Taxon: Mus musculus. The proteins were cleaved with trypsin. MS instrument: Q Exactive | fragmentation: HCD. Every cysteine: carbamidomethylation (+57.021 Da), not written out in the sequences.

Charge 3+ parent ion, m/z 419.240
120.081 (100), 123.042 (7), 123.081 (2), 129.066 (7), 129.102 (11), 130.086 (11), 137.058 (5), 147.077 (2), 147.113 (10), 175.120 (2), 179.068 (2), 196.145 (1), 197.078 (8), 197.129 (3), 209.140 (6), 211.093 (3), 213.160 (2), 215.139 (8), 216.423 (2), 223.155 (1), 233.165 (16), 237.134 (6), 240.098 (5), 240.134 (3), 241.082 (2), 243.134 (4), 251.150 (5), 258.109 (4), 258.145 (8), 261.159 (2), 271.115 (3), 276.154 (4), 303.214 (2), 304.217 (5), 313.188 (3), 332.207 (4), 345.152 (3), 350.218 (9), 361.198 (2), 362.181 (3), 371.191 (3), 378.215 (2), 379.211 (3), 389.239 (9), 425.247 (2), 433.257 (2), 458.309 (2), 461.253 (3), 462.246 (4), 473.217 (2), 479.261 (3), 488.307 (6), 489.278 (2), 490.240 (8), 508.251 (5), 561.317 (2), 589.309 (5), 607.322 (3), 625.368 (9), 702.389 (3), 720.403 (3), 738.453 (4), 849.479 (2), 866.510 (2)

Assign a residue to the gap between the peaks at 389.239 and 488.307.
A residue mass of 99.068, that of valine (V), matches the observed gap of 99.068.

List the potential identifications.
FLEQIHVLEK
Estimated confidence: very strong
Runners-up: none

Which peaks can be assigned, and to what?
120.081 [Imm-F], 233.165 [a(2)], 130.086 [y(1)-NH3], 129.102 [y(1)-H2O], 147.113 [y(1)], 625.368 [y(5)], 389.239 [y(3)], 350.218 [IHV internal], 215.139 [LE-CO internal], 258.145 [y(2)-H2O], 237.134 [HV internal], 209.140 [HV-CO internal], 488.307 [y(4)], 240.098 [EQ-H2O internal], 251.150 [IH internal], 508.251 [EQIH internal], 258.109 [EQ internal], 243.134 [LE internal], 738.453 [y(6)], 276.154 [y(2)], 379.211 [QIH internal], 479.261 [HVLE internal], 371.191 [LEQ internal], 313.188 [y(5)(2+)], 425.247 [y(7)-NH3(2+)], 261.159 [b(2)], 489.278 [y(8)-H2O(2+)], 866.510 [y(7)], 213.160 [VL internal], 223.155 [IH-CO internal]

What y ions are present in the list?
y1, y2, y3, y4, y5, y6 and y7.

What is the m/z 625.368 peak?
m/z 625.368, ion y(5), the last 5 residues (HVLEK), charge 1+.

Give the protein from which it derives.
Major urinary protein 2 (Mup2, P11589), residues 59 to 68; number of other genes with the same peptide: 2.

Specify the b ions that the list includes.
b2.